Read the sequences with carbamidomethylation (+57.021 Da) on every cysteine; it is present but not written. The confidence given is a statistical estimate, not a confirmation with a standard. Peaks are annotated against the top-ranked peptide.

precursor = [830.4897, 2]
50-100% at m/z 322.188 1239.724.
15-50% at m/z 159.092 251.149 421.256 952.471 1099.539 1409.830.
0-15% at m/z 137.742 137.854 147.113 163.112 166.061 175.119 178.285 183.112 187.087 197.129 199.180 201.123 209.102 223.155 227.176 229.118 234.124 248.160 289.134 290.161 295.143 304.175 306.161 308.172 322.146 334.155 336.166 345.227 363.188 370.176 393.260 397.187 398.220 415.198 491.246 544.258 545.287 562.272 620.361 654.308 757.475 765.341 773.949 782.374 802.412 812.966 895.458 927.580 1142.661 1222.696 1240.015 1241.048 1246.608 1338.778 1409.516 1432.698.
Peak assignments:
175.12	y1 +R
345.23	y3 +GL
757.48	y6 +WLL
927.58	y8 +GL
1142.66	y10 +SQ
1239.72	y11 +P
620.36	y11++
1338.78	y12 +V
1409.83	y13 +A
773.95	y14++ +H
251.15	b2 +LH
322.19	b3 +A
421.26	b4 +V
545.29	b10++
1222.70	y11-NH3
304.18	b3-H2O
223.16	a2
393.26	a4
197.13	VP internal
199.18	LL-CO internal
209.10	HA internal
227.18	LL internal
308.17	HAV internal
159.09	Imm-W
Possible sequences: {"LHAVPSQGLWLLGLR": "99%"}
Mods: none
Molecular formula: C78H126N22O18
Calculated mass: 1658.9620 Da
Error: +1.7 ppm
Intensity explained: 64%
Protein match: Tripartite motif-containing protein 72 (Trim72, Q1XH17)
Position in protein: 372-386
Protein's organism: Mus musculus
Order taken from the database: S6-Q7, G8-L9, G13-L14
Probably co-isolated: EVWFFGLQYQDTK (2+, m/z 830.90): y1 147.11, b2 229.12, y2 248.16, y3 363.19, b3 415.20, y4 491.25, y5 654.31, y6 782.37, y7 895.46, y8 952.47, y9 1099.54, y10 1246.61, y11 1432.70

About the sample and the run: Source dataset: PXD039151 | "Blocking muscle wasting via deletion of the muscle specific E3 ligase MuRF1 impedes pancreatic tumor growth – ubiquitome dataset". Species: Mus musculus. Protease: trypsin. MS/MS on Orbitrap Fusion Lumos, fragmentation by HCD.